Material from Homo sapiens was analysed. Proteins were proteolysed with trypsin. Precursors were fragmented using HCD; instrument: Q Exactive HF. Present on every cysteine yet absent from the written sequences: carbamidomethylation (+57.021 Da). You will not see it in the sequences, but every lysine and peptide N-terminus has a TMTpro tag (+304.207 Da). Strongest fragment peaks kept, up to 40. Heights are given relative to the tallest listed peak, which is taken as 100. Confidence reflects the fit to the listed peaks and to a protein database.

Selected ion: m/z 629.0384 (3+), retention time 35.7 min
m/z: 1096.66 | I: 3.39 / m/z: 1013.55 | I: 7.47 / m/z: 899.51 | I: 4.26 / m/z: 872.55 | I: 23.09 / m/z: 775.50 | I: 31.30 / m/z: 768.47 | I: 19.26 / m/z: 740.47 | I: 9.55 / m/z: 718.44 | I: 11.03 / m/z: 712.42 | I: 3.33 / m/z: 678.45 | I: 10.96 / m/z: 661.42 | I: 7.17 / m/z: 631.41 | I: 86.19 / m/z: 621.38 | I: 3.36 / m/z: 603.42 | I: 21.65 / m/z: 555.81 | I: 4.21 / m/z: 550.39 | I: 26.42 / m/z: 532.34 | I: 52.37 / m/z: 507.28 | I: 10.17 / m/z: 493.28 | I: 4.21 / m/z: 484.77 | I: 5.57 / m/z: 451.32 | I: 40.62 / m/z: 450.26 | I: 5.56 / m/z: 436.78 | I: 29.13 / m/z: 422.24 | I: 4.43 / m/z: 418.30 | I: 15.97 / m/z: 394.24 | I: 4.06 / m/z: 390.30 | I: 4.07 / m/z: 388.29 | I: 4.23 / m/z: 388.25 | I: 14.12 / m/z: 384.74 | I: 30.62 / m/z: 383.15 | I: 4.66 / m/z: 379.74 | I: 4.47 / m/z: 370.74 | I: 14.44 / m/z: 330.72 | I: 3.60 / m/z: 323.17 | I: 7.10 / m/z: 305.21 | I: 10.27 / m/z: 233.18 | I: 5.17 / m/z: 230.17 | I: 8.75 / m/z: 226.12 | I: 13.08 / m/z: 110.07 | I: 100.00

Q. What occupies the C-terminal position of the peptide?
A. That is lysine (K).

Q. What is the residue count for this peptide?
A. Residues: 11.

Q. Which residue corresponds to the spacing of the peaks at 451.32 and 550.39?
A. Here the gap is 99.07, a match for valine (V) with its residue mass of 99.07.

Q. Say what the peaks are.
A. 451.32 y1 +K, 550.39 y2 +V, 678.45 y3 +Q, 775.50 y4 +P, 388.25 y4++, 872.55 y5 +P, 436.78 y5++, 418.30 b1 +L, 532.34 b2 +N, 631.41 b3 +V, 768.47 b4 +H, 384.74 b4++, 899.51 b5 +M, 450.26 b5++, 1013.55 b6 +N, 507.28 b6++, 555.81 b7++ +P, 661.42 y3-NH3, 379.74 y4-NH3++, 390.30 a1, 603.42 a3, 740.47 a4, 226.12 internal-PQ, 323.17 internal-PPQ, 383.15 internal-HMN, 422.24 internal-PPQV, 110.07 imm. H, 305.21 whole tag

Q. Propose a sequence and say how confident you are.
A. LNVHMNPPQVK (near certain, 99%)